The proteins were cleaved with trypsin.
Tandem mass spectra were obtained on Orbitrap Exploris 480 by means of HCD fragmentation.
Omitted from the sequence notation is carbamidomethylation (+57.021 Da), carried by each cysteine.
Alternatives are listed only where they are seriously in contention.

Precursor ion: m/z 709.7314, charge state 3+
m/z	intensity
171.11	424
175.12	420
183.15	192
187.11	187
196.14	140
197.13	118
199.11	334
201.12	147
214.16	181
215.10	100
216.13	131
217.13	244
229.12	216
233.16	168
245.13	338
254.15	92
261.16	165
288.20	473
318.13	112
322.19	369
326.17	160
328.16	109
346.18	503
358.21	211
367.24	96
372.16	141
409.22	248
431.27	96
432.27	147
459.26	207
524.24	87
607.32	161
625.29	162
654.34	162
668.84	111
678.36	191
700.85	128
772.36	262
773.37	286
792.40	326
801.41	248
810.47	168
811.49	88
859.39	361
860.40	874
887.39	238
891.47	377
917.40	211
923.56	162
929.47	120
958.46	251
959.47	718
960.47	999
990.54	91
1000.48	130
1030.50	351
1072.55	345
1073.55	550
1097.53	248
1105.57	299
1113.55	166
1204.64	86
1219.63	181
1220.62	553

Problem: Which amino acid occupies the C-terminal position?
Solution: R, that is, arginine.

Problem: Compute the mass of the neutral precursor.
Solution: 2126.172 Da [(m/z − 1.00728) × 3].

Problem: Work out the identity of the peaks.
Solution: 175.12 = y1, 288.20 = y2, 607.32 = y5, 678.36 = y6, 792.40 = y7, 891.47 = y8, 990.54 = y9, 1105.57 = y10, 1204.64 = y11, 229.12 = b2, 810.47 = b8, 923.56 = b9, 201.12 = a2

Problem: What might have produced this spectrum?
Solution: IDLSKPGVIVN[Deamidated]VVNAGFDLR
Posterior probability: 99%
Competing matches: -

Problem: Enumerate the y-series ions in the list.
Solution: y1, y2, y5, y6, y7, y8, y9, y10 and y11.

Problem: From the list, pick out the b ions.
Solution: b2, b8 and b9.